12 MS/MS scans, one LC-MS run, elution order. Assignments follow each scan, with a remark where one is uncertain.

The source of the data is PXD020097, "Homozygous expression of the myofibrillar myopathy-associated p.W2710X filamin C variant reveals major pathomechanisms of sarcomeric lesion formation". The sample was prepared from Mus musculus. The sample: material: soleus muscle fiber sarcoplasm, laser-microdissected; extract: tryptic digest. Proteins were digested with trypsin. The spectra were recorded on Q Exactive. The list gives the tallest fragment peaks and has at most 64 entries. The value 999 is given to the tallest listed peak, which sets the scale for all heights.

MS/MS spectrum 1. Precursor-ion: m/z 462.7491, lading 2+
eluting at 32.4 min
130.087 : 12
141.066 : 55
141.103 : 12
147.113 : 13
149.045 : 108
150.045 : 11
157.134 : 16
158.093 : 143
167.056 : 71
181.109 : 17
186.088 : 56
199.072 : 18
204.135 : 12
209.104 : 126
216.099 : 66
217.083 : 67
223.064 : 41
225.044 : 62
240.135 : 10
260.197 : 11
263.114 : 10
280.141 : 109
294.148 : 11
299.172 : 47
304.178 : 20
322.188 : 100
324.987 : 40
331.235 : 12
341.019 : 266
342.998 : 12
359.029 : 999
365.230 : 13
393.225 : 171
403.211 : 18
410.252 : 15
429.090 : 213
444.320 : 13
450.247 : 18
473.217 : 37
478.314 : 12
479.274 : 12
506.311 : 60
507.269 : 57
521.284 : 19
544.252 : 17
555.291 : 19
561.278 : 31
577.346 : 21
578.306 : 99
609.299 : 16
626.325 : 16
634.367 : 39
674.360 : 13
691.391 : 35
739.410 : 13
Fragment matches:
555.291 y5
626.325 y6 +A
739.410 y7 +L
186.088 b2 +NA
299.172 b3 +L
507.269 b5 +AH
578.306 b6 +A
691.391 b7 +L
216.099 y2-H2O
217.083 y2-NH3
609.299 y6-NH3
561.278 b6-NH3
674.360 b7-NH3
158.093 a2
479.274 a5
Best candidate: NALAHALQS (99%)
Monoisotopic mass: 923.4825 Da
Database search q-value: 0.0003

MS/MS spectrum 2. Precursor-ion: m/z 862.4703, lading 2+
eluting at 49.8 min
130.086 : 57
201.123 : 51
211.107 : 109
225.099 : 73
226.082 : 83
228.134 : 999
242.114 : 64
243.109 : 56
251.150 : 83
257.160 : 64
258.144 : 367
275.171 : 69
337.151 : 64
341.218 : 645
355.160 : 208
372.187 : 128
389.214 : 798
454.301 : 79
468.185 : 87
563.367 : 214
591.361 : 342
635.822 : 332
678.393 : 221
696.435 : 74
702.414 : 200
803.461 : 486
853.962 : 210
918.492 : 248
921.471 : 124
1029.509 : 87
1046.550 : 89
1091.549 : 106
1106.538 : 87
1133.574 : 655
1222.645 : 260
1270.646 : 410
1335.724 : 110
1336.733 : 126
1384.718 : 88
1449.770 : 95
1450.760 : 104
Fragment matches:
275.171 y2 +QK
389.214 y3 +N
702.414 y6 +SLI
803.461 y7 +T
918.492 y8 +N[Deamidated]
1046.550 y9 +Q
1133.574 y10 +S
1270.646 y11 +H
635.822 y11 2+
228.134 b2 +VQ
341.218 b3 +L
454.301 b4 +L
591.361 b5 +H
678.393 b6 +S
921.471 b8 +QN[Deamidated]
1222.645 b11 +TSL
1335.724 b12 +I
1449.770 b13 +N
130.086 y1-NH3
257.160 y2-H2O
258.144 y2-NH3
372.187 y3-NH3
211.107 b2-NH3
1091.549 b10-H2O
563.367 a5
853.962 p-NH3 2+
201.123 SL internal
225.099 HS internal
243.109 NQ internal
251.150 LH internal
468.185 HSQN[Deamidated] internal
1336.733 b12 13C
Best candidate: VQLLHSQN[Deamidated]TSLINQK (99%)
Monoisotopic mass: 1722.9264 Da
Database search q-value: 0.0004

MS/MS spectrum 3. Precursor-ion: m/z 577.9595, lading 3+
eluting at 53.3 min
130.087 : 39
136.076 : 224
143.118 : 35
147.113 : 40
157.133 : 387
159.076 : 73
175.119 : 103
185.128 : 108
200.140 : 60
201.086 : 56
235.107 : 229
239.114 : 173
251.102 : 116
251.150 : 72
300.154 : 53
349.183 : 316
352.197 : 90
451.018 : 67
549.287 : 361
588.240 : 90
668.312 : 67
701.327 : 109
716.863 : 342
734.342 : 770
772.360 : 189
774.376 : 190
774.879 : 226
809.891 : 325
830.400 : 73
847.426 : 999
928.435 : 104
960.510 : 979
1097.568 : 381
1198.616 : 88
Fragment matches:
175.119 y1 +R
349.183 y3 +SS
734.342 y6 +NK[Formyl]D
847.426 y7 +I
960.510 y8 +L
1097.568 y9 +H
549.287 y9 2+
1198.616 y10 +T
716.863 y12 2+ +FS
774.376 y13 2+ +D
809.891 y14 2+ +A
185.128 b2 +IA
300.154 b3 +D
772.360 b7
830.400 y7-NH3
157.133 a2
235.107 FS internal
239.114 TH internal
251.150 HL internal
352.197 THL internal
774.879 y13 2+ 13C
Best candidate: IADFSTHLINK[Formyl]DSSR (80%)

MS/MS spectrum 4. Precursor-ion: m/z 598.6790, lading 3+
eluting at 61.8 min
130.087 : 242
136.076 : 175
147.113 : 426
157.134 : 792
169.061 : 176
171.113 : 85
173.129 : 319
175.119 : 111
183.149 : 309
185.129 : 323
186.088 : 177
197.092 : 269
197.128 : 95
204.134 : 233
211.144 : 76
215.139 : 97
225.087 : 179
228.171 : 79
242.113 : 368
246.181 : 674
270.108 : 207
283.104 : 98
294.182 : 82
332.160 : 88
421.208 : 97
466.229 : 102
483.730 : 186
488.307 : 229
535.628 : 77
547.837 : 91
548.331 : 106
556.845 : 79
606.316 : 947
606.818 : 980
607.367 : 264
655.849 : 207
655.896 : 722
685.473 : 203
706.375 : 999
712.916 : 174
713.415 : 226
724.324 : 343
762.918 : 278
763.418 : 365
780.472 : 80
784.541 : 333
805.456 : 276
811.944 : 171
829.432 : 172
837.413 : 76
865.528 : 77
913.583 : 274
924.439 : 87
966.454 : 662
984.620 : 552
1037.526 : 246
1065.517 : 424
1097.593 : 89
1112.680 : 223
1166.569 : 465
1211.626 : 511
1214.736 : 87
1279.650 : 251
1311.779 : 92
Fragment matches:
147.113 y1 +K
204.134 y2 +G
685.473 y6
784.541 y7 +V
913.583 y8 +E
984.620 y9 +A
1112.680 y10 +Q
556.845 y10 2+
607.367 y11 2+ +T
655.896 y12 2+ +P
712.916 y13 2+ +N
805.456 y15 2+ +GQ
185.129 b2 +AL
130.087 y1-NH3
547.837 y10-H2O 2+
548.331 y10-NH3 2+
157.134 a2
713.415 y13 2+ 13C
Best candidate: ALGQNPTQAEVLRVLGK (99%)
Monoisotopic mass: 1793.0159 Da
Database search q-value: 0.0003

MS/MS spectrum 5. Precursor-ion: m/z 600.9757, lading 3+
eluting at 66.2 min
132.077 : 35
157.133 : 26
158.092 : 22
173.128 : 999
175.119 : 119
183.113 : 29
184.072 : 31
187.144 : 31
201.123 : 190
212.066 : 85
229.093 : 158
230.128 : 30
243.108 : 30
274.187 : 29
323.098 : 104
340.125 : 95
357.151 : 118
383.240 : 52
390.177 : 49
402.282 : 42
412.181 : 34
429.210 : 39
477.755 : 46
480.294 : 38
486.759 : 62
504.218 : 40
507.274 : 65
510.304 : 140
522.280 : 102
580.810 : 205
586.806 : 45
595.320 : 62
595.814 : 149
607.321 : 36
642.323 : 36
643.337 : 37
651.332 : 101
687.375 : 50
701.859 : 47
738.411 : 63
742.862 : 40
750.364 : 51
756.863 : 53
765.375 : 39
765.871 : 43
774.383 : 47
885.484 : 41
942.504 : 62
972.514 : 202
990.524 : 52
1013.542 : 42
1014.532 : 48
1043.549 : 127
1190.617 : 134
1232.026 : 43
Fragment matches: none
Best candidate: no confident match

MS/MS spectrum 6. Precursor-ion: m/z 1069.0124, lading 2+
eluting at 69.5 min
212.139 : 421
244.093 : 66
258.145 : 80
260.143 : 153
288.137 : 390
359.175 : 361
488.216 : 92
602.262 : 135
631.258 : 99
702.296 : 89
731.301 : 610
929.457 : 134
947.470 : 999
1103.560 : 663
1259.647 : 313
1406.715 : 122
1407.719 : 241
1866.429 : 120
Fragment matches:
947.470 y9
1103.560 y11 +GV
1259.647 y13 +GV
1406.715 y14 +F
288.137 b2 +[Carbamidomethyl]-VM
359.175 b3 +A
488.216 b4 +E
602.262 b5 +N
731.301 b6 +E
929.457 y9-H2O
260.143 a2
244.093 EN internal
631.258 PTETSD internal
Best candidate: [Carbamidomethyl]-VMAENEFGVGVPTETSDAVK (40%)

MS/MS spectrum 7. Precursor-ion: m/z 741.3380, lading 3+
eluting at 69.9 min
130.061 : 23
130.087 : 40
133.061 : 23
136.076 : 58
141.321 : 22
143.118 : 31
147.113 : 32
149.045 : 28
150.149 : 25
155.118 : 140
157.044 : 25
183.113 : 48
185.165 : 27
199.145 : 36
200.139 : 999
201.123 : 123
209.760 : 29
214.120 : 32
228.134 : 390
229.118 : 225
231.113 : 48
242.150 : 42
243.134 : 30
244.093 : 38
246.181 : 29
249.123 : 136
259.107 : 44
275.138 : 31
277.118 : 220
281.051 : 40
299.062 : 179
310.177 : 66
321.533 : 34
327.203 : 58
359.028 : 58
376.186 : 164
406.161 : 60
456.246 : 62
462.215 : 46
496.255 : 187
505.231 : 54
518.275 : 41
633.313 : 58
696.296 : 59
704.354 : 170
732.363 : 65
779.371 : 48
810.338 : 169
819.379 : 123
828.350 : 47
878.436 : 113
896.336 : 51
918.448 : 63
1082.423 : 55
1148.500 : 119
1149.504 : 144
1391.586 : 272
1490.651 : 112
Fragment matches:
147.113 y1 +K
310.177 y2 +Y
496.255 y3 +W
633.313 y4 +H
704.354 y5 +A
819.379 y6 +D
918.448 y7 +V
1148.500 y9 +DD
1391.586 y11 +NE
696.296 y11 2+
1490.651 y12 +V
228.134 b2 +[Carbamidomethyl]-AV
327.203 b3 +V
456.246 b4 +E
732.363 b6 +FE
130.087 y1-NH3
200.139 a2
199.145 VV internal
201.123 VE-CO internal
214.120 VN internal
229.118 VE internal
244.093 NE internal
249.123 EF-CO internal
259.107 EF-H2O internal
277.118 EF internal
376.186 VEF internal
406.161 EFE internal
505.231 VEFE internal
136.076 imm Y
1149.504 y9 13C
Best candidate: [Carbamidomethyl]-AVVEFEVNEDDVDAHWYK (70%)

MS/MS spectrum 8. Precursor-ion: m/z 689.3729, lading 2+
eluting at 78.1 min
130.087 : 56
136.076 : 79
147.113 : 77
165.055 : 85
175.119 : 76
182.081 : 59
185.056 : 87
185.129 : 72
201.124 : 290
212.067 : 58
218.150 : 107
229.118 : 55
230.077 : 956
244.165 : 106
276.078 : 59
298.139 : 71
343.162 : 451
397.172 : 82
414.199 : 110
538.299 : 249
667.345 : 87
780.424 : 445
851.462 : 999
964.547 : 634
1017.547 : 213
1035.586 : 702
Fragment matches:
175.119 y1 +R
538.299 y4 +VTY
667.345 y5 +E
780.424 y6 +L
851.462 y7 +A
964.547 y8 +L
1035.586 y9 +A
230.077 b2 +NN[Deamidated]
343.162 b3 +I
414.199 b4 +A
212.067 b2-H2O
397.172 b4-NH3
185.129 IA internal
201.124 VT internal
229.118 N[Deamidated]I internal
136.076 imm Y
Best candidate: NN[Deamidated]IALALEVTYR (75%); or N[Deamidated]NIALALEVTYR (20%)

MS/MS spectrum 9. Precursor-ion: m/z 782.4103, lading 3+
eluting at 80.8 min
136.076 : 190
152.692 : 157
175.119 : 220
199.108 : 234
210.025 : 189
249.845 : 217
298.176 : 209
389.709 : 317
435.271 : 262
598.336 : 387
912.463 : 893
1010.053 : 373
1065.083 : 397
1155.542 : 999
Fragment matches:
175.119 y1 +R
435.271 y3 +LF
598.336 y4 +Y
912.463 y7 +GEQ
1155.542 y9 +NE
199.108 b2 +PT
298.176 b3 +V
389.709 b7 2+
136.076 imm Y
Best candidate: PTVLEHTVISLNEGEQYLFR (90%)
Monoisotopic mass: 2344.2063 Da
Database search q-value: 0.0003

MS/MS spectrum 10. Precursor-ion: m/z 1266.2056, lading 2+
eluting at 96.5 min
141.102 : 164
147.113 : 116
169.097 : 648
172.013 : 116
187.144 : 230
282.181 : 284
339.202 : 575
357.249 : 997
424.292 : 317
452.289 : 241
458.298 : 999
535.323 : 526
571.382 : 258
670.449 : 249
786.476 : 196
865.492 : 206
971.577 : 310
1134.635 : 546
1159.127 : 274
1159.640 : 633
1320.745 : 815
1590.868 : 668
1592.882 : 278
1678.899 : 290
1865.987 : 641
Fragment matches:
147.113 y1 +K
357.249 y3 +PL
458.298 y4 +T
571.382 y5 +I
670.449 y6 +V
971.577 y9 +SVD
1134.635 y10 +Y
1320.745 y12 +SV
1590.868 y15 +GNV
1865.987 y18 +STS
1159.127 y23 2+
535.323 b6-H2O
187.144 a2
141.102 PA-CO internal
169.097 PA internal
282.181 IPA internal
339.202 PALG internal
452.289 PALGL internal
Best candidate: TIPALGLSTSGNVSVYSVDVITPLK (90%)
Monoisotopic mass: 2530.3894 Da
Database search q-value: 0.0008

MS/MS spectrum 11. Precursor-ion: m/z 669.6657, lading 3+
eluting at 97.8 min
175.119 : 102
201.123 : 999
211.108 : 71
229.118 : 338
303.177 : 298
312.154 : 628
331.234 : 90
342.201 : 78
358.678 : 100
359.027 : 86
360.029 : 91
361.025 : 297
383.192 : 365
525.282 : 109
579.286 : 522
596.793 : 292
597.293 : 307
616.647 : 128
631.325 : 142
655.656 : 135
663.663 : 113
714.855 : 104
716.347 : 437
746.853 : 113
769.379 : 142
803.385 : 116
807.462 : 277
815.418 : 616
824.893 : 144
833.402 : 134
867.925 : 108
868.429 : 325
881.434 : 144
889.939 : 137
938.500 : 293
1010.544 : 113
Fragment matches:
175.119 y1 +R
303.177 y2 +Q
579.286 y4 +FE
716.347 y5 +H
358.678 y5 2+
815.418 y6 +V
833.402 y13 2+
889.939 y14 2+ +L
631.325 y15 3+ +L
229.118 b2 +DL
342.201 b3 +L
714.855 b12 2+
824.893 y13-NH3 2+
881.434 y14-NH3 2+
211.108 b2-H2O
201.123 a2
663.663 p-H2O 3+
Best candidate: DLLELQTLIDVHFEQR, carrying a calcium ion in place of two protons (+37.947 Da) at an undetermined site (40%)

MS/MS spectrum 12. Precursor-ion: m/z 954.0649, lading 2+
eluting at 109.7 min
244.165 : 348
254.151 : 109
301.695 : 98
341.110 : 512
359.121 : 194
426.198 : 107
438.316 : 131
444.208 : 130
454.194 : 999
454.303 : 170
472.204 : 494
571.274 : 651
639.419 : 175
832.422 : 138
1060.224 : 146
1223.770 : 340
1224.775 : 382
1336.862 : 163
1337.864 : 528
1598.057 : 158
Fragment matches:
244.165 y2 +PK
454.303 y4 +PL
639.419 y6 +GK
1223.770 y12
1336.862 y13 +L
359.121 b4
472.204 b5 +I
571.274 b6 +V
341.110 b4-H2O
454.194 b5-H2O
444.208 a5
1224.775 y12 13C
Best candidate: [Formyl]-AGDSIVLSAISILGKPLPK (35%)